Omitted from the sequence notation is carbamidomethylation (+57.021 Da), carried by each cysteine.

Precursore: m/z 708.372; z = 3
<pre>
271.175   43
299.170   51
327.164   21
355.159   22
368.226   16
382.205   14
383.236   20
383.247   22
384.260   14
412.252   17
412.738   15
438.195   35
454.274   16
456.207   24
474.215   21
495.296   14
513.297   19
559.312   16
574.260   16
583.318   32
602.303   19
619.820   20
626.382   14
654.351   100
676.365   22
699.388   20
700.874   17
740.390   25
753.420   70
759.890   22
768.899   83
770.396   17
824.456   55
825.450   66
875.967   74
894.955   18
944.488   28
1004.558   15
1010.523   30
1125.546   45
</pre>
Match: GDSITLGGAILDGEAVAEAHVK
Confidence: 99%
Modifications: none; Formula: C91H151N25O33; Share of listed intensity explained: 67%; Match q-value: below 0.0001; Neutral mass: 2122.094 Da
Peak assignments:
383.24	y3
454.27	y4
583.32	y5
654.35	y6
753.42	y7
824.46	y8
412.74	y8^2
1010.52	y10
1125.55	y11
619.82	y12^2
676.37	y13^2
740.39	y15^2
768.90	y16^2
825.45	y17^2
875.97	y18^2
474.22	b5
759.89	y16-18^2
355.16	b4-18
456.21	b5-18
299.17	LGGA internal

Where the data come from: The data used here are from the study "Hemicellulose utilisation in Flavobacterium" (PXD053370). The biological source of the sample is Flavobacterium sp. F52. Recorded for this sample: strain: DSM2064 (UW101); material: whole cells; medium: minimal A medium with glucose. Digestion was done with trypsin. Instrument for these spectra: Orbitrap Fusion.